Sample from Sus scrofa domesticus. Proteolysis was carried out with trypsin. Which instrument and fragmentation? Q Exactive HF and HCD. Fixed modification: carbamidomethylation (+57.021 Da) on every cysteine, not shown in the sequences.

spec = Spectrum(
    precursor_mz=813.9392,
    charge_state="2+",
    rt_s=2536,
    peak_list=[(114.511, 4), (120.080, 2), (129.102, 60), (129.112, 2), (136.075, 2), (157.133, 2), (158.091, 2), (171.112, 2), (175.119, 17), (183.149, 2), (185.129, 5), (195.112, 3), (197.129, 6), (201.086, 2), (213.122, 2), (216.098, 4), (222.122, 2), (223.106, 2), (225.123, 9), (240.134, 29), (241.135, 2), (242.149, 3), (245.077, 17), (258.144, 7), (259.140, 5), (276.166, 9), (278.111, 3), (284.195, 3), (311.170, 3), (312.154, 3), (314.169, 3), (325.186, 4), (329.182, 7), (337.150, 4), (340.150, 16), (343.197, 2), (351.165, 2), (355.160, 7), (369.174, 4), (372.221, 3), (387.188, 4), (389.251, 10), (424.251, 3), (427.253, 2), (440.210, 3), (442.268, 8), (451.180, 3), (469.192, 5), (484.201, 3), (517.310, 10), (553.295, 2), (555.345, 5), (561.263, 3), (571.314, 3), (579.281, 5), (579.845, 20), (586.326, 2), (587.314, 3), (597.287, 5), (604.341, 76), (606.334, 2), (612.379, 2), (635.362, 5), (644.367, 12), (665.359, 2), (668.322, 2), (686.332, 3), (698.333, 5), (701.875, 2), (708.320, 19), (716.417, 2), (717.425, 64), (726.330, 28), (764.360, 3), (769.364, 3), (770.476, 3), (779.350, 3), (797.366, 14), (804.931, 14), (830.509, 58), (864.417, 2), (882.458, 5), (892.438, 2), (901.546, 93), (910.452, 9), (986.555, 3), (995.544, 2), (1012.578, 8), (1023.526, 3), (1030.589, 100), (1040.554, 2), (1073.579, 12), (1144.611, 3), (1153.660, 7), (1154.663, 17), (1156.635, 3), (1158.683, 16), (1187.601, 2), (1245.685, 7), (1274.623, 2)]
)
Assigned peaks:
- 175.119: y1 +R
- 276.166: y2 +T
- 389.251: y3 +L
- 517.310: y4 +Q
- 604.341: y5 +S
- 717.425: y6 +I
- 830.509: y7 +L
- 901.546: y8 +A
- 1030.589: y9 +E
- 1158.683: y10 +K
- 579.845: y10++
- 644.367: y11++ +E
- 701.875: y12++ +D
- 225.123: b2 +(pyro)-QL
- 340.150: b3 +D
- 469.192: b4 +E
- 597.287: b5 +K
- 726.330: b6 +E
- 797.366: b7 +A
- 910.452: b8 +L
- 1023.526: b9 +I
- 158.091: y1-NH3
- 259.140: y2-NH3
- 372.221: y3-NH3
- 586.326: y5-H2O
- 587.314: y5-NH3
- 442.268: y8-H2O++
- 1012.578: y9-H2O
- 635.362: y11-H2O++
- 451.180: b4-H2O
- 579.281: b5-H2O
- 708.320: b6-H2O
- 779.350: b7-H2O
- 892.438: b8-H2O
- 197.129: a2
- 312.154: a3
- 698.333: a6
- 882.458: a8
- 995.544: a9
- 804.931: parent-H2O++
- 157.133: int AL-CO
- 185.129: int AL
- 201.086: int EA
- 216.098: int SQ
- 240.134: int EK-H2O
- 242.149: int QL
- 245.077: int DE
- 258.144: int EK
- 311.170: int KEA-H2O
- 314.169: int EAL
- 325.186: int QLT-H2O
- 329.182: int KEA
- 343.197: int QLT
- 369.174: int EKE-H2O
- 387.188: int EKE
- 427.253: int EALI
- 129.112: R immonium
- 241.135: int EK-H2O isotope
Peptide call: (pyro)-QLDEKEALISQLTR (99%)
Chemical formula: C70H119N19O25
Monoisotopic mass: 1625.8625 Da
Error: +0.9 ppm
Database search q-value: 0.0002
Order taken from the database: Q1-L2